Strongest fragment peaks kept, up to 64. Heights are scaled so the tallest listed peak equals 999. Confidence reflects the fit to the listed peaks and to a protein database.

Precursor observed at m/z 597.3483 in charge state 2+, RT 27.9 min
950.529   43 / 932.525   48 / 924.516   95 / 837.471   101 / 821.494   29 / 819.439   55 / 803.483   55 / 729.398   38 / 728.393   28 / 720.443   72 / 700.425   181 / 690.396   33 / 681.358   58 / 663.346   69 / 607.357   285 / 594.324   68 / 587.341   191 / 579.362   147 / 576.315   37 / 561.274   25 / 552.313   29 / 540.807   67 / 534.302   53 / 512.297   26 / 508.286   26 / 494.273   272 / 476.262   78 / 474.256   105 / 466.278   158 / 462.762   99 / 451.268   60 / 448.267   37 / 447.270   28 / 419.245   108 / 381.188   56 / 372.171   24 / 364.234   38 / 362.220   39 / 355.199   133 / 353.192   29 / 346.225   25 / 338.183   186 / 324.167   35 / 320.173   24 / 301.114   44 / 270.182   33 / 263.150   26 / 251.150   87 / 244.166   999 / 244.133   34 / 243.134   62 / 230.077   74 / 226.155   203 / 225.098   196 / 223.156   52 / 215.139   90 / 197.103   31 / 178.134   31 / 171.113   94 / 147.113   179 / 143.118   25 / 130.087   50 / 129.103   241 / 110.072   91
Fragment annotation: y1 (147.11), y2 (244.17), y4 (474.26), y5 (587.34), y6 (700.43), y7(2+) (419.25), y8 (924.52), y8(2+) (462.76), y9(2+) (512.30), y10(2+) (540.81), b2 (171.11), b3 (270.18), b5 (494.27), b6 (607.36), b7 (720.44), b8 (821.49), b9 (950.53), y1-H2O (129.10), y1-NH3 (130.09), y2-H2O (226.16), y3-H2O (355.20), b5-H2O (476.26), b8-H2O (803.48), b9-H2O (932.53), a2 (143.12), a5 (466.28), a6 (579.36), int(SH-CO) (197.10), int(IT) (215.14), int(HI-CO) (223.16), int(SH) (225.10), int(HI) (251.15), int(SHI-H2O) (320.17), int(VSH) (324.17), int(SHI) (338.18), int(HII) (364.23), int(GVSH) (381.19), int(SHII) (451.27), imm(H) (110.07)
ID: LGVSHIITEPK 99%
Modified residues: none; Chemical formula: C54H92N14O16; Monoisotopic mass: 1192.6816 Da; Mass error: +0.4 ppm; Backbone bonds with an ion: 10 of 10; Neutral mass: 1192.682 Da; Residues the ladder does not order: none

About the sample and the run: Sample details: run type: standard. Fragment ions were generated by HCD. Sample: chemically synthesised peptides.